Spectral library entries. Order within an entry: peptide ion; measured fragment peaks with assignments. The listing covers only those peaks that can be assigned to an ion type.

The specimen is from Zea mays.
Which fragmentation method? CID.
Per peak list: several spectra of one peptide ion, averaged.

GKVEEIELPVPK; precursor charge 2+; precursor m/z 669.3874
244.159 = 720 y2+
285.187 = 338 b3+
440.279 = 656 y4+
543.270 = 241 b5+
656.350 = 488 b6+
660.866 = 244 p-NH3++
682.401 = 601 y6+
785.388 = 456 b7+
795.483 = 844 y7+
898.481 = 848 b8+
924.527 = 934 y8+
995.526 = 348 b9+
1053.564 = 1000 y9+
1094.594 = 940 b10+
1152.633 = 827 y10+
How sure: very high, 99%